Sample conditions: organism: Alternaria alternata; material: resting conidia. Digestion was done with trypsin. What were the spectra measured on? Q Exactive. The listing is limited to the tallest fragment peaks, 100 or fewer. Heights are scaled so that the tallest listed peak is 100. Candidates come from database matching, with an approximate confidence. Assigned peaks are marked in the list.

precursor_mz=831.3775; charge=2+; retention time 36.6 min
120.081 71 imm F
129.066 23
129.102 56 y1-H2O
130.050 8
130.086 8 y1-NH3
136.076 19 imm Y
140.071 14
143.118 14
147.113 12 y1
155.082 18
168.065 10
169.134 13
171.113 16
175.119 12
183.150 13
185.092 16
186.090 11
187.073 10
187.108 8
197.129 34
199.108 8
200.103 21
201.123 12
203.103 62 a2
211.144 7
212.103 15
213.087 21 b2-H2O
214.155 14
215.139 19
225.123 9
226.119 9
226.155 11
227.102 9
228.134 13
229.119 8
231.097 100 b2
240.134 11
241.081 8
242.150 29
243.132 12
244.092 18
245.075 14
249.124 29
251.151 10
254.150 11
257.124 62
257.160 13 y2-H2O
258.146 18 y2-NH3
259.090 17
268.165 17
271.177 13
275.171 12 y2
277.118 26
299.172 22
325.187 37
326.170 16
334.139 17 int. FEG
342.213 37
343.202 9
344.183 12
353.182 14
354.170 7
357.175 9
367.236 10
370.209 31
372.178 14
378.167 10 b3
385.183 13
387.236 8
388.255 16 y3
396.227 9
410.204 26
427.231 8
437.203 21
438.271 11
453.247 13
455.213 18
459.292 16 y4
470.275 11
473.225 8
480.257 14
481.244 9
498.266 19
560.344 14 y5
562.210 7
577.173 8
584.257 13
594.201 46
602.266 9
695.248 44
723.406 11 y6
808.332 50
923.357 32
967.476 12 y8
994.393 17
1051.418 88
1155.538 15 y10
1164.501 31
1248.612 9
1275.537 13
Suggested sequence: TEFEGMDEYTALQK
Probability correct: 90%
Runners-up: none
Explained intensity: 26%
Bonds covered: 10 of 13
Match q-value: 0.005